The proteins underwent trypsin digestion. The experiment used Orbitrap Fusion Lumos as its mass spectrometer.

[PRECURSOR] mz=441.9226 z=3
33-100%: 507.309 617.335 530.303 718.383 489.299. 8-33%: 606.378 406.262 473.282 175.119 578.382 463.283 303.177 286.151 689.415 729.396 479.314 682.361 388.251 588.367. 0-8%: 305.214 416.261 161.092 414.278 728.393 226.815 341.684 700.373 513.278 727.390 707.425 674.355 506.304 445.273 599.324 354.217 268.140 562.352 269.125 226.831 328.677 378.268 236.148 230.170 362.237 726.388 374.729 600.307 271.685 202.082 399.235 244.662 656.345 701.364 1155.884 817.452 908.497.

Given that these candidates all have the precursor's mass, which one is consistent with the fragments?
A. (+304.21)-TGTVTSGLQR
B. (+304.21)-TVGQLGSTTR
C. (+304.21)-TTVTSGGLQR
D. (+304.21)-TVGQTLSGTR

C: (+304.21)-TTVTSGGLQR. Compare the matched b and y ions: 7 for A, 3 for B, 13 for C and 3 for D.

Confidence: 99%
Annotated peaks: 175.119 is y1 | 202.082 is internal SGG | 286.151 is y2-NH3 | 303.177 is y2 | 305.214 is whole tag | 378.268 is a1 | 399.235 is y3-NH3 | 406.262 is b1 | 416.261 is y3 | 473.282 is y4 | 479.314 is a2 | 489.299 is b2-H2O | 507.309 is b2 | 513.278 is y5-NH3 | 530.303 is y5 | 578.382 is a3 | 588.367 is b3-H2O | 599.324 is y6-H2O | 600.307 is y6-NH3 | 606.378 is b3 | 617.335 is y6 | 689.415 is b4-H2O | 700.373 is y7-H2O | 707.425 is b4 | 718.383 is y7 | 817.452 is y8 | 908.497 is b7